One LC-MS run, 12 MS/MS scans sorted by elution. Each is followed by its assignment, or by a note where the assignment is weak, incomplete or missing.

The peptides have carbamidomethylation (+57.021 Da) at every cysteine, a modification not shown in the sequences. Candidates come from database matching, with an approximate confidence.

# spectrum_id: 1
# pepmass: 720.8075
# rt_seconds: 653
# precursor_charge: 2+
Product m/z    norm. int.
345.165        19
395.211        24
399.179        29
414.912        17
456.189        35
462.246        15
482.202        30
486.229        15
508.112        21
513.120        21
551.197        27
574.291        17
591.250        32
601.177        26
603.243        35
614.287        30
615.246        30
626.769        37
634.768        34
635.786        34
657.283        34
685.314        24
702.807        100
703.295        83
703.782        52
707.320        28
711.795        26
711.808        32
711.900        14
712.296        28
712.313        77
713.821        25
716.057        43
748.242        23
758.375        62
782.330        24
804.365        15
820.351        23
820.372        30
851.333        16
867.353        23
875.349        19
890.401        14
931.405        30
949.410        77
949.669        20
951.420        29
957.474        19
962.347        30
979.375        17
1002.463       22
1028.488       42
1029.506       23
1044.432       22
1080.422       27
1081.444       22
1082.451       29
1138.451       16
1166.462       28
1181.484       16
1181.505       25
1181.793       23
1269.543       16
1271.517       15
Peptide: TASTMENDEESVK
Conf.: probable
Matched intensity: 20%
Fragment annotation: 591.25 y10++, 603.24 b6-H2O, 634.77 y11++, 711.81 prec-H2O++, 712.30 prec-NH3++, 820.37 y7, 931.41 y8-H2O, 949.41 y8, 962.35 b9-NH3, 979.38 b9, 1181.51 y10

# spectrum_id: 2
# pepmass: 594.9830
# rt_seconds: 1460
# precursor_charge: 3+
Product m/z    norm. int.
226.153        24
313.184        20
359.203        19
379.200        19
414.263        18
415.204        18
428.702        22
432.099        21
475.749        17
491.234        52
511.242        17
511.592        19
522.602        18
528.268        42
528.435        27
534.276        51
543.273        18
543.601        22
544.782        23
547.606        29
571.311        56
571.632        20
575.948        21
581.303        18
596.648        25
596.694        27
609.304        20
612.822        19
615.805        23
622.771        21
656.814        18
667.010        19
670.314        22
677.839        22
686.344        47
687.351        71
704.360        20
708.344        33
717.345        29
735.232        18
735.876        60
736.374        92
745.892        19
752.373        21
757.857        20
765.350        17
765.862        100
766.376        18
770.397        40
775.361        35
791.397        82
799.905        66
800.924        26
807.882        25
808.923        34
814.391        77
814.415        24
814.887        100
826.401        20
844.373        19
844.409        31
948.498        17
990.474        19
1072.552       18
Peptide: ALQVFHQIHDHVNPK
Conf.: probable
Matched intensity: 23%
Fragment annotation: 226.15 y2-H2O, 313.18 b3, 677.84 y11-NH3++, 686.34 y11++, 704.36 b12-H2O++, 735.88 y12++, 736.37 y12++ 13C, 770.40 b13++, 791.40 y13-NH3++, 799.91 y13++

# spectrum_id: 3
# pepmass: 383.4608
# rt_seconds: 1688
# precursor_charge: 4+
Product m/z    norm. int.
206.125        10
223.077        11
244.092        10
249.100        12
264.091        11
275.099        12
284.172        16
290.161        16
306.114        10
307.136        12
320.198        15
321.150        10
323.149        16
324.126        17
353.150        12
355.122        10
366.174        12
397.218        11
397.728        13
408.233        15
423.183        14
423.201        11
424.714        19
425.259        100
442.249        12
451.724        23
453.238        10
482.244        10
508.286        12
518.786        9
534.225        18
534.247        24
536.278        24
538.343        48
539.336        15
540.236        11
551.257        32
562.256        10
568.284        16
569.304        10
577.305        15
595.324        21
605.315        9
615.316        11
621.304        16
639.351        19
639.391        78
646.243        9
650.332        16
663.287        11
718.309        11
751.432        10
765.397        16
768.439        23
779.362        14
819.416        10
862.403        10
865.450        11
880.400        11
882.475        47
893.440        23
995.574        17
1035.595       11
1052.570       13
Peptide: LVEHGLNETIHIR
Conf.: confident
Matched intensity: 42%
Fragment annotation: 320.20 y5++, 324.13 EHG internal, 366.17 VEH internal, 397.22 y10+++, 408.23 y3-NH3, 425.26 y3, 508.29 a5, 536.28 b5, 538.34 y4, 595.32 y10++, 639.39 y5, 768.44 y6, 865.45 y7-NH3, 882.48 y7, 995.57 y8, 1052.57 y9

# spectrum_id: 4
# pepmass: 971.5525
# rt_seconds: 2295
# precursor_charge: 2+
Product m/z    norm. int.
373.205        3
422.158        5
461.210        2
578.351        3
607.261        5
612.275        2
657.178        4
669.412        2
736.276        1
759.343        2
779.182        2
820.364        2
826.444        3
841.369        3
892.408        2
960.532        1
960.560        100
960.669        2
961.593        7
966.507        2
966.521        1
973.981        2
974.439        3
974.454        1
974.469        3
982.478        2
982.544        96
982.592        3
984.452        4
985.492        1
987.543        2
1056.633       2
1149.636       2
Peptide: unknown

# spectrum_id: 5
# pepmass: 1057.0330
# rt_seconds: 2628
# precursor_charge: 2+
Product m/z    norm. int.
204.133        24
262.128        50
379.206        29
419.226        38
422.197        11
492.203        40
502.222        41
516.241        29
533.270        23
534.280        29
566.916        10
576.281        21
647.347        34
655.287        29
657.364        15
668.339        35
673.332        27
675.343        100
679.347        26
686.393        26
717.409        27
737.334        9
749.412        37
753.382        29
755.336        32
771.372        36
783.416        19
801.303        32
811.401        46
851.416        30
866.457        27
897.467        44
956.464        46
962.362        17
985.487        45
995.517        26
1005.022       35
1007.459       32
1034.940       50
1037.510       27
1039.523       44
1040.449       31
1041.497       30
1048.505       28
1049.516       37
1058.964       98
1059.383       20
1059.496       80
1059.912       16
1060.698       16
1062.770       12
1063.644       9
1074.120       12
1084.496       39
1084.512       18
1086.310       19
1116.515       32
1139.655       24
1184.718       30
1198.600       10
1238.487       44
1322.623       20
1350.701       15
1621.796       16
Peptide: GYVVGQALQLHADVENQSGK
Conf.: probable
Matched intensity: 20%
Fragment annotation: 204.13 y2, 419.23 b4, 516.24 y5-NH3, 533.27 y5, 647.35 a7, 668.34 b13-NH3++, 675.34 b7, 897.47 y17++, 1048.51 prec-NH3++, 1084.50 y10

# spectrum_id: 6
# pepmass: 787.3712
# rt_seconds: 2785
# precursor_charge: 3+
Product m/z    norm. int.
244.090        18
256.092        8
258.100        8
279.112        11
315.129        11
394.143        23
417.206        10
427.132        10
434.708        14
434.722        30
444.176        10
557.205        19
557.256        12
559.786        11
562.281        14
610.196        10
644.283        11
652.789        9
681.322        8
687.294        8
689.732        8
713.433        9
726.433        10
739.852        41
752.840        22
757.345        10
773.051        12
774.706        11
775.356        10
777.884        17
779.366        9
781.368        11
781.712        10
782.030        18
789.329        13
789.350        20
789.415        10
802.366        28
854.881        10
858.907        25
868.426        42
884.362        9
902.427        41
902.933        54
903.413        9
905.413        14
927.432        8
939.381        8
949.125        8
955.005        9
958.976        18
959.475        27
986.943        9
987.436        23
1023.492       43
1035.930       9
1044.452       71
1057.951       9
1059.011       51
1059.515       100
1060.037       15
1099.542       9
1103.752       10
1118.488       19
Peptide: NEAELSLVLSHCTGATDGATADK
Conf.: probable
Matched intensity: 44%
Fragment annotation: 244.09 b2, 315.13 b3, 444.18 b4, 557.26 b5, 562.28 y6, 644.28 b6, 652.79 y13++, 687.29 y14-H2O++, 752.84 y15++, 781.37 prec-H2O+++, 781.71 prec-NH3+++, 802.37 y16++, 858.91 y17++, 902.43 y18++, 902.93 y18++ 13C, 958.98 y19++, 959.48 y19++ 13C, 1023.49 y20++, 1059.01 y21++, 1059.52 y21++ 13C

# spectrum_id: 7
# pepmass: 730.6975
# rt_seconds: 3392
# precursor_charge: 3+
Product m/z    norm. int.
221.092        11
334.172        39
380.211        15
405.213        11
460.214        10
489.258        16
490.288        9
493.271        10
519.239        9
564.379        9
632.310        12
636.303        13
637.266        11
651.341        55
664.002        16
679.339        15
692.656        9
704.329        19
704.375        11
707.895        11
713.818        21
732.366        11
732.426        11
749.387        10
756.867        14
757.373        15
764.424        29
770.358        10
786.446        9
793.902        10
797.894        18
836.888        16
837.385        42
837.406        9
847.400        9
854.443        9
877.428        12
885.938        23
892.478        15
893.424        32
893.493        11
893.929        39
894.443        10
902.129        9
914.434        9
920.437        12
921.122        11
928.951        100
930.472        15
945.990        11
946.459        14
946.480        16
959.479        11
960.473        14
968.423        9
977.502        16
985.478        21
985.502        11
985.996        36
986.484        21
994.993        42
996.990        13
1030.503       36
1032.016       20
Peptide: GYLAICHPEEQQLSFIER
Conf.: probable
Matched intensity: 40%
Fragment annotation: 221.09 b2, 334.17 b3, 405.21 b4, 651.34 y5, 679.34 y11-H2O++, 713.82 b12++, 756.87 y12++, 757.37 y12++ 13C, 764.42 y6, 770.36 b13++, 836.89 y13++, 892.48 y7, 893.42 y14++, 893.93 y14++ 13C, 894.44 b8-H2O, 920.44 y15-NH3++, 928.95 y15++, 985.50 y16++

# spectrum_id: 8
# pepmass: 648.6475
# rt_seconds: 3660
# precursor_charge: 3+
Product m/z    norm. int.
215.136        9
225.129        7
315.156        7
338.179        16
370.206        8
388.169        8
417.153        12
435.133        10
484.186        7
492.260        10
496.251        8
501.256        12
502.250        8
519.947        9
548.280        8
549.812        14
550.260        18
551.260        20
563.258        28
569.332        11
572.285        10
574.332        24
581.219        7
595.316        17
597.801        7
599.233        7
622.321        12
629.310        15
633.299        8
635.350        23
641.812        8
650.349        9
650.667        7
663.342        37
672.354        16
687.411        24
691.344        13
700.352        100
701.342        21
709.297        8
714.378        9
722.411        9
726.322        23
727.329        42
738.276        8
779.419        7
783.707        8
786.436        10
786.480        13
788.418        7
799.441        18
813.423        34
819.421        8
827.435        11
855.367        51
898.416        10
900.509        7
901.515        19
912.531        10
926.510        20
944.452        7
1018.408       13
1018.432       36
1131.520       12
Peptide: LCVQGAALLYEYCQQK
Conf.: confident
Matched intensity: 37%
Fragment annotation: 417.15 CQQ internal, 501.26 b4, 563.26 y4, 629.31 b6, 672.35 a7, 700.35 b7, 709.30 y5-NH3, 726.32 y5, 813.42 b8, 855.37 y6, 926.51 b9, 1018.43 y7, 1131.52 y8
Probably co-isolated: EAPVDVLTQIGR [z=2] - 574.33 y5, 687.41 y6, 786.48 y7, 901.52 y8

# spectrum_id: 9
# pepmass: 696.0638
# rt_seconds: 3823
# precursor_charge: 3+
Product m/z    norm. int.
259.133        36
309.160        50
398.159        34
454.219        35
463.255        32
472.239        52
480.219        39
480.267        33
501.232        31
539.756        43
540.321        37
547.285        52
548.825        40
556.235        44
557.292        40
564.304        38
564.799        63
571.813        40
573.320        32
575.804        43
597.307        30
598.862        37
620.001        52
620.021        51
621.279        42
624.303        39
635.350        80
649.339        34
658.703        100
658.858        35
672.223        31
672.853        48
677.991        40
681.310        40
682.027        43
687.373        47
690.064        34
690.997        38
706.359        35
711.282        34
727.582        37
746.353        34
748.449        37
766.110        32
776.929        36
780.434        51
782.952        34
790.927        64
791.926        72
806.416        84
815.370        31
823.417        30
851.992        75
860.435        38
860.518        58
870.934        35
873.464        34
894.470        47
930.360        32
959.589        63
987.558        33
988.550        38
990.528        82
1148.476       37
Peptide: IDGVHLGQAVHVSGPIFVLK
Conf.: probable
Matched intensity: 22%
Fragment annotation: 540.32 y10-NH3++, 548.83 y10++, 564.30 b11++, 620.02 y18+++, 635.35 b6, 690.06 prec-H2O+++, 782.95 y15++, 790.93 b16++, 860.52 y8, 873.46 b9-H2O, 959.59 y9, 990.53 b10

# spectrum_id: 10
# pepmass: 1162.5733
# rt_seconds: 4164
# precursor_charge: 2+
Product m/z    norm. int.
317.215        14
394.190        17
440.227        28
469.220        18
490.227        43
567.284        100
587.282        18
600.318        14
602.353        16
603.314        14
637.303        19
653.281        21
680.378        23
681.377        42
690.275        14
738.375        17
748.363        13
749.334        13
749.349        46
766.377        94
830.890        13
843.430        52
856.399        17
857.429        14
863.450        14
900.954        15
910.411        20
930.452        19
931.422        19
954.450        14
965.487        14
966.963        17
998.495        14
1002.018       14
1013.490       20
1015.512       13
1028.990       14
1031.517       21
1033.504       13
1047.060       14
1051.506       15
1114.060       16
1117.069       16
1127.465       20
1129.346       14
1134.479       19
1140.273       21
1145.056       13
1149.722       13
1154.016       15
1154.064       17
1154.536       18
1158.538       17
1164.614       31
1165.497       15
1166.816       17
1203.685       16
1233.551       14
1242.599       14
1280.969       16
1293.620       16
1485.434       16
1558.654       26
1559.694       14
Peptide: GSSVHVLYSTPACYLWELNK
Conf.: probable
Matched intensity: 23%
Fragment annotation: 567.28 b6, 600.32 b12++, 680.38 b7, 843.43 b8, 930.45 b9, 965.49 y7, 966.96 b17-H2O++, 1013.49 b10-H2O, 1031.52 b10, 1154.06 prec-NH3++, 1293.62 y10

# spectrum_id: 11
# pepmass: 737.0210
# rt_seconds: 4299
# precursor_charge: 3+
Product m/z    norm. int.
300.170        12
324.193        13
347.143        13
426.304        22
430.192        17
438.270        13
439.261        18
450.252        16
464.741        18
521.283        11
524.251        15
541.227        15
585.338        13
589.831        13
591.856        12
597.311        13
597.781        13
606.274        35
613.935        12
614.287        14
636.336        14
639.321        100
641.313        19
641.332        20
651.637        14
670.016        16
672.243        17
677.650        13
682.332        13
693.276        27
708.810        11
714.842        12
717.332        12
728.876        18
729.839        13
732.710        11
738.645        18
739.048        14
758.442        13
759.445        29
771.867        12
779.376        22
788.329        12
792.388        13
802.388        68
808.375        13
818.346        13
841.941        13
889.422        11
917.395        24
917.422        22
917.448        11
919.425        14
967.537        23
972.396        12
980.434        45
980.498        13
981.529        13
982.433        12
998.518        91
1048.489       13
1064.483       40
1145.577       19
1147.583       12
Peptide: KPISEVTDGAFFDYMAVYR
Conf.: probable
Matched intensity: 31%
Fragment annotation: 606.27 y9++, 639.32 y5, 802.39 y6, 917.42 y7, 980.50 b10-H2O, 998.52 b10, 1064.48 y8, 1145.58 b11

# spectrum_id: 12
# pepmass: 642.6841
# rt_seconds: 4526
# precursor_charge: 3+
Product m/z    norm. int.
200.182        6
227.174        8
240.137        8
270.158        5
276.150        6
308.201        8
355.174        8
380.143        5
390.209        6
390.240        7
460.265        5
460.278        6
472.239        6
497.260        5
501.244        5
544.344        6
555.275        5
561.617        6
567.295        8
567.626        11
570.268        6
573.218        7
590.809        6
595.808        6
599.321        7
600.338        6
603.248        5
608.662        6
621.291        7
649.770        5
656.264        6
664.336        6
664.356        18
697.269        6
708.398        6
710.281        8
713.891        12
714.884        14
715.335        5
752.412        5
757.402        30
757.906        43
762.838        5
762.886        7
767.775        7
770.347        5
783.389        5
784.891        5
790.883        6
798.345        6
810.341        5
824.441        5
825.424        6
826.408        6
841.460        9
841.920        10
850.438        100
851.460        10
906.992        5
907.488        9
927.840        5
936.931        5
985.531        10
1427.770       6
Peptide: LLWSVQVDHQLFALEK
Conf.: probable
Matched intensity: 47%
Fragment annotation: 227.17 b2, 460.28 y4, 501.24 WSVQ internal, 567.30 y14+++, 567.63 y14+++ 13C, 664.36 y11++, 713.89 y12++, 757.40 y13++, 757.91 y13++ 13C, 841.92 y14-NH3++, 850.44 y14++, 906.99 y15++, 907.49 y15++ 13C, 985.53 y8

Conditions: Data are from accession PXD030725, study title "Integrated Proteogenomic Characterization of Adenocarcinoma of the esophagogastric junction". Sampled organism(s): Homo sapiens. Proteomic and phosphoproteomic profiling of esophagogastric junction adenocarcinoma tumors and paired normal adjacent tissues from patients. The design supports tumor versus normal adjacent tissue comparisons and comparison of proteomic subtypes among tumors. Experimental condition: material: esophagogastric junction tissue. enzyme=trypsin. Mass spectrometer used: autoflex.